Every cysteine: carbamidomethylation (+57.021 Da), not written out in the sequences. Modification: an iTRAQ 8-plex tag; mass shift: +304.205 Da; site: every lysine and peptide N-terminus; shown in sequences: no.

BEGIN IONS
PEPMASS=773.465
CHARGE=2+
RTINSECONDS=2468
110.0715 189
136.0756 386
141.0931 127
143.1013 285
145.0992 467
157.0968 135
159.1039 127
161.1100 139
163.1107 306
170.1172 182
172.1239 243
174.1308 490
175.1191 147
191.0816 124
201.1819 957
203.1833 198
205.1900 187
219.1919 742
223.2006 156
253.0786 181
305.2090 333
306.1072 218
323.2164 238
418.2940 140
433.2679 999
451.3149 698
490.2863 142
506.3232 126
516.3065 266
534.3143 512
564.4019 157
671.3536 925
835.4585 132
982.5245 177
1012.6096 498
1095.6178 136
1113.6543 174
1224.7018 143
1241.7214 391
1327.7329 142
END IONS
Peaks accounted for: 433.27 (b1), 451.31 (y1), 534.31 (b2), 1012.61 (y6), 305.21 (intact tag), 516.31 (b2-H2O), 982.52 (b6), 1113.65 (y7), 564.40 (y2), 1095.62 (b7), 835.46 (b5), 506.32 (a2)
Call: QTPGFFIK
How sure: confident
Calculated mass: 1544.9176 Da
Share of listed intensity explained: 34%
Organism: Penaeus vannamei

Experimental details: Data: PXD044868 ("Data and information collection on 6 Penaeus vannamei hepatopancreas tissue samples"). Species: Penaeus vannamei. Experimental condition: material: hepatopancreas; treatment: white spot syndrome virus infection; time: 12 h post infection. Proteins were subjected to digestion with trypsin. MS used: Q Exactive HF.